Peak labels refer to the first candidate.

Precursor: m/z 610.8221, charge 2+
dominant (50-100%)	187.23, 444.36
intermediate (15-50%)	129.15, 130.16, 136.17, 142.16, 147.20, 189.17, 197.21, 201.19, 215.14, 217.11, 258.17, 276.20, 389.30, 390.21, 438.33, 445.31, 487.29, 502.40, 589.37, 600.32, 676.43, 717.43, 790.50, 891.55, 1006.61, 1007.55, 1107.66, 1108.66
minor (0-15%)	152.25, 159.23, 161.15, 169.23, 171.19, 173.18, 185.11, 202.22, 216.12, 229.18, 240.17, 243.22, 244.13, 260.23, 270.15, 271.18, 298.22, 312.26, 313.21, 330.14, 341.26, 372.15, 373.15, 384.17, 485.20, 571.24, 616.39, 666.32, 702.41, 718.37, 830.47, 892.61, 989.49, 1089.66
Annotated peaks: 129.15 = y1-H2O, 147.20 = y1, 187.23 = a2, 197.21 = b2-H2O, 215.14 = b2, 258.17 = y2-H2O, 276.20 = y2, 312.26 = b3-H2O, 330.14 = b3, 389.30 = y3, 502.40 = y4, 589.37 = y5, 676.43 = y6, 702.41 = b7-NH3, 790.50 = y7, 891.55 = y8, 892.61 = y8+i, 989.49 = y9-NH3, 1006.61 = y9, 1007.55 = y9+i, 1107.66 = y10, 1108.66 = y10+i
Hits: {"ITDTNSSIIEK": "99%"}
Modified residues: none | Molecular formula: C51H89N13O21 | Calculated monoisotopic mass: 1219.6296 Da | Error: +0.0 ppm | Intensity explained: 49% | Backbone bonds with an ion: 10 of 10 | Neutral mass: 1219.630 Da

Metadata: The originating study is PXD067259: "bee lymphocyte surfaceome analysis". This one is from Apis mellifera. The study maps the cell surface proteome (surfaceome) of honey bee hemocytes to catalogue proteins that mediate immune cell interactions. Hemocytes were shaved with trypsin to release surface peptides, which were analysed by shotgun proteomics alongside transcriptomics. Sample details: material: hemocytes; extract: cell-surface tryptic shaving peptides. For digestion, trypsin was used. Acquisition details: instrument Orbitrap Exploris 240, fragmentation HCD. MS2 resolution: low (0.5 m/z tolerance).